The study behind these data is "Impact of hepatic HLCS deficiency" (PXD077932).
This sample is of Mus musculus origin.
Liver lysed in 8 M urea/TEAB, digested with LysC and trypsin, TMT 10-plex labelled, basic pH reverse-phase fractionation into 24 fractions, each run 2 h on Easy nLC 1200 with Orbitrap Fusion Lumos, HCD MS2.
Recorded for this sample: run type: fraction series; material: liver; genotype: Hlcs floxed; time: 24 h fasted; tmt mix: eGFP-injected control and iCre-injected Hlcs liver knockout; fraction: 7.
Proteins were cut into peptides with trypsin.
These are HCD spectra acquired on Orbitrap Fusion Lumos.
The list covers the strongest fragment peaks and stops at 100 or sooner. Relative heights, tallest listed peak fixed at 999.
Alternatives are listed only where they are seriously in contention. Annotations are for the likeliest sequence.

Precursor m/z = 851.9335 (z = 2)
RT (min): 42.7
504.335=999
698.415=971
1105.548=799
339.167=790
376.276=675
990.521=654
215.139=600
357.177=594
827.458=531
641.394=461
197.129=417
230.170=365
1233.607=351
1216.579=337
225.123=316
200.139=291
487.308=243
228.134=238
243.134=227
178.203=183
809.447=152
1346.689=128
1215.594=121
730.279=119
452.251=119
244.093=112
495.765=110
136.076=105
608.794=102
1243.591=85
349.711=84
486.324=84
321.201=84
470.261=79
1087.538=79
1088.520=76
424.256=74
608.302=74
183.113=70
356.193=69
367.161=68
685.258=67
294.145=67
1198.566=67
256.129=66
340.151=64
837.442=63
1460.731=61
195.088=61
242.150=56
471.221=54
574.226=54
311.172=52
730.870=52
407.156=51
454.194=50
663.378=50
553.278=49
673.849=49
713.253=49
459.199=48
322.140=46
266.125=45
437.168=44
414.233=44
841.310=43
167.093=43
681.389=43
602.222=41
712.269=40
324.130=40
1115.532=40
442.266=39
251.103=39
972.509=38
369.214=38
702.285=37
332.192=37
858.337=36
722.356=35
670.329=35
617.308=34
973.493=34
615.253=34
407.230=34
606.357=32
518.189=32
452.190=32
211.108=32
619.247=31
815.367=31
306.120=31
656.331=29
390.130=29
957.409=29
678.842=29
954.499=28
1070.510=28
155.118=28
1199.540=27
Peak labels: [(376.276, "y1"), (504.335, "y2"), (641.394, "y3"), (698.415, "y4"), (827.458, "y5"), (990.521, "y6"), (495.765, "y6++"), (1105.548, "y7"), (553.278, "y7++"), (1233.607, "y8"), (617.308, "y8++"), (1346.689, "y9"), (673.849, "y9++"), (1460.731, "y10"), (730.870, "y10++"), (243.134, "b2"), (357.177, "b3"), (470.261, "b4"), (1199.540, "b10"), (486.324, "y2-H2O"), (487.308, "y2-NH3"), (681.389, "y4-NH3"), (809.447, "y5-H2O"), (972.509, "y6-H2O"), (973.493, "y6-NH3"), (1087.538, "y7-H2O"), (1088.520, "y7-NH3"), (1215.594, "y8-H2O"), (1216.579, "y8-NH3"), (608.302, "y8-H2O++"), (608.794, "y8-NH3++"), (722.356, "y10-NH3++"), (225.123, "b2-H2O"), (339.167, "b3-H2O"), (340.151, "b3-NH3"), (452.251, "b4-H2O"), (215.139, "a2"), (442.266, "a4"), (167.093, "internal-GH-CO"), (195.088, "internal-GH"), (200.139, "internal-IN-CO"), (228.134, "internal-IN"), (242.150, "internal-LQ"), (244.093, "internal-QD"), (266.125, "internal-HQ"), (306.120, "internal-EGH-H2O"), (324.130, "internal-EGH"), (356.193, "internal-NLQ"), (407.156, "internal-QDY"), (452.190, "internal-EGHQ"), (471.221, "internal-NLQD"), (136.076, "immonium Y"), (230.170, "cleaved tag")]
Plausible peptides:
* EINLQDYEGHQK[+229.1629] - high
Elemental formula: C71[13C]4H116N19[15N]O25; Monoisotopic mass: 1701.8525 Da; Precursor mass error: -0.0 ppm; Matched intensity: 81%; Bonds covered: 10 of 11; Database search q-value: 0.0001; Neutral mass: 1701.852 Da; Stretches of unproven order: E1-I2